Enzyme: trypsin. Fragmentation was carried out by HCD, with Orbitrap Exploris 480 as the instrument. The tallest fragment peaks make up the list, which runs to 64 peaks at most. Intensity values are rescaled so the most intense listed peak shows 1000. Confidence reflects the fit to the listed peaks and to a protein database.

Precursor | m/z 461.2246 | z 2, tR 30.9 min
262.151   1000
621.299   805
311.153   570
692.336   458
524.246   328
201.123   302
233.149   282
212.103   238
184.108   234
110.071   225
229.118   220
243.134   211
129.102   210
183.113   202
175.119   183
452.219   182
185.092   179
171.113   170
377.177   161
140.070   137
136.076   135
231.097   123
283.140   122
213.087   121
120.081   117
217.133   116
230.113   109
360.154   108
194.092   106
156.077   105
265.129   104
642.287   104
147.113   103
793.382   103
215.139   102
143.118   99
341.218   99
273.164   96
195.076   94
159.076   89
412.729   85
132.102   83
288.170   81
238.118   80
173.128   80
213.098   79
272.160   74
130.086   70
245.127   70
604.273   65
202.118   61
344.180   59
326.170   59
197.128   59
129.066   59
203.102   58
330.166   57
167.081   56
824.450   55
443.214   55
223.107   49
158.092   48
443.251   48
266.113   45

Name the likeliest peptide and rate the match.
1) QTAPFDSR - 0.99

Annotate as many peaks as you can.
y2 (262.151) | y5 (621.299) | y5(2+) (311.153) | y6 (692.336) | y4 (524.246) | b2-H2O (212.103) | y1 (175.119) | parent-H2O(2+) (452.219) | y3 (377.177) | b3-H2O (283.140) | b2-NH3 (213.087) | immonium F (120.081) | b2 (230.113) | y3-NH3 (360.154) | b6-H2O (642.287) | y7 (793.382) | y2-NH3 (245.127) | y5-NH3 (604.273) | a2 (202.118) | y1-NH3 (158.092)

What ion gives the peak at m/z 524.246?
The peak at m/z 524.246 is assigned to y4, which represents the last 4 residues (FDSR), charge 1+.

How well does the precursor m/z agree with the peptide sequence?
From the calculated m/z, 461.2249, an error of -0.6 ppm follows.

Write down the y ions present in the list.
y1, y2, y3, y4, y5, y6 and y7.